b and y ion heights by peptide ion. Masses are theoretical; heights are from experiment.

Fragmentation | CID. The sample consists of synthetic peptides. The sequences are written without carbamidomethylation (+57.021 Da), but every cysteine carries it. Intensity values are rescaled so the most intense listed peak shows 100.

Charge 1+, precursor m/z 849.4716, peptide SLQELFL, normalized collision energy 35
mass:329.182; rel:2; ann:b3
mass:458.225; rel:6; ann:b4
mass:521.297; rel:1; ann:y4
mass:571.309; rel:48; ann:b5
mass:649.356; rel:4; ann:y5
mass:718.377; rel:100; ann:b6

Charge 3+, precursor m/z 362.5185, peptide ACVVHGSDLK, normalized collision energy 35
mass:130.602; rel:1; ann:y2++
mass:147.113; rel:2; ann:y1
mass:232.075; rel:12; ann:b2
mass:260.197; rel:36; ann:y2
mass:284.139; rel:5; ann:b5++
mass:312.650; rel:4; ann:b6++
mass:328.672; rel:8; ann:y6++
mass:331.143; rel:6; ann:b3
mass:356.166; rel:100; ann:b7++
mass:378.206; rel:9; ann:y7++
mass:413.679; rel:42; ann:b8++
mass:427.740; rel:52; ann:y8++
mass:430.212; rel:6; ann:b4
mass:470.221; rel:3; ann:b9++
mass:507.755; rel:23; ann:y9++
mass:519.277; rel:3; ann:y5
mass:755.405; rel:2; ann:y7

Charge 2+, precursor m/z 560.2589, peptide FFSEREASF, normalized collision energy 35
mass:166.086; rel:8; ann:y1
mass:253.118; rel:21; ann:y2
mass:295.144; rel:29; ann:b2
mass:324.155; rel:2; ann:y3
mass:382.176; rel:4; ann:b3
mass:398.685; rel:1; ann:b6++
mass:413.190; rel:2; ann:y7++
mass:434.203; rel:2; ann:b7++
mass:453.198; rel:2; ann:y4
mass:477.719; rel:21; ann:b8++
mass:486.725; rel:5; ann:y8++
mass:511.219; rel:2; ann:b4
mass:609.299; rel:8; ann:y5
mass:667.320; rel:5; ann:b5
mass:738.342; rel:7; ann:y6
mass:796.362; rel:5; ann:b6
mass:825.374; rel:100; ann:y7
mass:867.400; rel:39; ann:b7
mass:954.432; rel:30; ann:b8
mass:972.442; rel:4; ann:y8